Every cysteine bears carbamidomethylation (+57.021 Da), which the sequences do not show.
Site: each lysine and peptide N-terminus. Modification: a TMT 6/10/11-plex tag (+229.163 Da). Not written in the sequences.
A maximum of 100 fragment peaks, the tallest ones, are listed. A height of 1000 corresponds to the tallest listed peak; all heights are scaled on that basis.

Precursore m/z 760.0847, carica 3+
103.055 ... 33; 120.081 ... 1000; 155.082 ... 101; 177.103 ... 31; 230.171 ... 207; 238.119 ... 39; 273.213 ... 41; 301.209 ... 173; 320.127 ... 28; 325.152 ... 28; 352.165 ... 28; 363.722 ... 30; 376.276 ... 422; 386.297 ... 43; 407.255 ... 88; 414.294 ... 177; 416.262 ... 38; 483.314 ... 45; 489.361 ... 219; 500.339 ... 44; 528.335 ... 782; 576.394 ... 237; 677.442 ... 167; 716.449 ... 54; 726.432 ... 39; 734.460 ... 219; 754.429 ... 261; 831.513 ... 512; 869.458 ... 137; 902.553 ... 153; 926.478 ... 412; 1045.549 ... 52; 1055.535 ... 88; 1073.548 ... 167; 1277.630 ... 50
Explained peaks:
376.276 y1 +K
489.361 y2 +L
576.394 y3 +S
677.442 y4 +T
734.460 y5 +G
831.513 y6 +P
416.262 y6++
902.553 y7 +A
301.209 b1 +A
414.294 b2 +I
528.335 b3 +N
754.429 b5 +PE
869.458 b6 +N[Deamidated]
926.478 b7 +G
1073.548 b8 +F
1277.630 b10 +FG
716.449 y5-H2O
407.255 y6-H2O++
1055.535 b8-H2O
273.213 a1
386.297 a2
500.339 a3
726.432 a5
1045.549 a8
155.082 int. PG
320.127 int. N[Deamidated]GF
352.165 int. GFF
120.081 immonium F
230.171 intact tag
Suggested sequence: AINPEN[Deamidated]GFFGVAPGTSLK - 99%
PTMs: deamidation on N6
Monoisotopic mass: 2277.2411 Da
Explained intensity: 97%
Backbone bonds with an ion: 15 of 17
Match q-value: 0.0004
Neutral mass: 2277.232 Da
Order not fixed by the main ion series: P4-E5, F9-G10

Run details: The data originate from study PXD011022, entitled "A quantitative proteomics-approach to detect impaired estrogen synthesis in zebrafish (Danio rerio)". The sample originates from Danio rerio. Conditions of this sample: material: liver; time: 21 days exposure. Protease for the digest: trypsin. The peptides were measured on Q Exactive.